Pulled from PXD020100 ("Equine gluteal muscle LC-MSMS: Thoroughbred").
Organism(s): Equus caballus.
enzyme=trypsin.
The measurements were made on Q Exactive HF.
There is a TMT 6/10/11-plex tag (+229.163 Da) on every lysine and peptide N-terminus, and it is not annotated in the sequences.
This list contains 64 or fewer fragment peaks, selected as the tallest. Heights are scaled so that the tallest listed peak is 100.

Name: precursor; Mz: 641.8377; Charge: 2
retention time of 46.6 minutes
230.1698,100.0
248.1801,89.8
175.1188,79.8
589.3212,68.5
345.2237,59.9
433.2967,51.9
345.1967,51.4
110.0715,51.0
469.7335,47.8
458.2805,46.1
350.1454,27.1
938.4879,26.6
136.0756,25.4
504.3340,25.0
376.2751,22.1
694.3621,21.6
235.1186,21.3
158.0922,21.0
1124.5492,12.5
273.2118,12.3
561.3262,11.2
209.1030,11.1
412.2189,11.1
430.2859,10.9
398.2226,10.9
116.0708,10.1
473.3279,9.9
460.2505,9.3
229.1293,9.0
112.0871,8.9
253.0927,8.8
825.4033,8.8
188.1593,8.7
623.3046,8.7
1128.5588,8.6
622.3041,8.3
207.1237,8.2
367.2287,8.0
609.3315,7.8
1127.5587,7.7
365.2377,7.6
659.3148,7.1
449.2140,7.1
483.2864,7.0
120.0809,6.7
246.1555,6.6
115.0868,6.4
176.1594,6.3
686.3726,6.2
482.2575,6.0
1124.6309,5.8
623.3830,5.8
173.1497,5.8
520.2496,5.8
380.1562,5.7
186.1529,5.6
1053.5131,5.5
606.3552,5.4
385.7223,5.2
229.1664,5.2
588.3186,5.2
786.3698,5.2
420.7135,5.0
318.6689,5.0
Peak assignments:
Imm-H	110.0715
Imm-R-NH3	112.0871
y1-NH3	158.0922
y1	175.1188
internal PH-CO	207.1237
y2-NH3	229.1293
cleaved tag	230.1698
internal PH	235.1186
y2	246.1555
internal HD	253.0927
b1	345.1967
y3	345.2237
internal PHD	350.1454
b5^2	412.2189
a2	430.2859
internal PHDV	449.2140
b2	458.2805
y4	460.2505
b6^2	469.7335
internal PHDVA	520.2496
a3	561.3262
b3	589.3212
b4	686.3726
y6	694.3621
y7	825.4033
y8	938.4879
Interpretation: DLMPHDVAR, 99%
Modified residues: only the fixed ones; Precursor error: -7.3 ppm; Explained intensity: 62%; Bonds covered: 8 of 8; Neutral mass: 1281.661 Da